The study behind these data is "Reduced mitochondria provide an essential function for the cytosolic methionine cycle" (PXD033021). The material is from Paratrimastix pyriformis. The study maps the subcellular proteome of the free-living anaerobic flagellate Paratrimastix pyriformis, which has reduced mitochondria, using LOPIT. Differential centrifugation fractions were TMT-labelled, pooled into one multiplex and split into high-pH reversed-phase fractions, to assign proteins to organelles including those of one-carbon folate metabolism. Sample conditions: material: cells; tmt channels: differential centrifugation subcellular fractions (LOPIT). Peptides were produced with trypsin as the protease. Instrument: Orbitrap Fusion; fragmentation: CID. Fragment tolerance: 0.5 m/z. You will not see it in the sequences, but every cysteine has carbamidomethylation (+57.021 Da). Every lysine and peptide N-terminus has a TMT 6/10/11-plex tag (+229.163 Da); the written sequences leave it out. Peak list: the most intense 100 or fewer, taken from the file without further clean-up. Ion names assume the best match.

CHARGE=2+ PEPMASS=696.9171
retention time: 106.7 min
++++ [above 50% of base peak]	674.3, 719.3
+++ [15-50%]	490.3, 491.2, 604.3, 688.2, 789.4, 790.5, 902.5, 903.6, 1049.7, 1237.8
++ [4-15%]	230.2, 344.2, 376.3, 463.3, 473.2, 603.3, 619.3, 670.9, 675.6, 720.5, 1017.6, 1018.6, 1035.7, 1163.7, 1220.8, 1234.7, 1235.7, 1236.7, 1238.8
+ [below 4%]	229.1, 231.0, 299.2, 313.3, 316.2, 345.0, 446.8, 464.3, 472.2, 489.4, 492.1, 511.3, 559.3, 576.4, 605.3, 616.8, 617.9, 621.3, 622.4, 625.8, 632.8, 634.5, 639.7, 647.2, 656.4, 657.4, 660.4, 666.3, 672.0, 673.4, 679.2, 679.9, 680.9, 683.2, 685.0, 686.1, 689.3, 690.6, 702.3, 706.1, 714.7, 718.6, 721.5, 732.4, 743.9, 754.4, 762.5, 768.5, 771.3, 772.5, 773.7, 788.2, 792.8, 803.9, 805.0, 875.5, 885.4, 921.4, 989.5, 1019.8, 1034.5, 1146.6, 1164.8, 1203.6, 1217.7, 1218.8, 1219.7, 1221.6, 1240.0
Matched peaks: a1+ 316.2 | b1+ 344.2 | y1+ 376.3 | a2+ 463.3 | y2+ 490.3 | a3+ 576.4 | y3+ 603.3 | b3+ 604.3 | b3+ 13C 605.3 | y4-NH3+ 657.4 | y4+ 674.3 | p-H2O++ 688.2 | b4-NH3+ 702.3 | b4+ 719.3 | b4+ 13C 720.5 | y5+ 789.4 | a6+ 875.5 | y6+ 902.5 | b6+ 903.6 | b7+ 1017.6 | b7+ 13C 1018.6 | y7+ 1049.7
ID: NFLDAINK - 99%
Error: +1.3 ppm; Intensity explained: 65%; Bond coverage: 7 of 7; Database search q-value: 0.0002; From protein: 26S proteasome regulatory subunit 7 (PAPYR_10543, A0ABQ8U9I3); Species: Paratrimastix pyriformis; Neutral mass: 1391.820 Da; Residues whose order the peaks leave open: none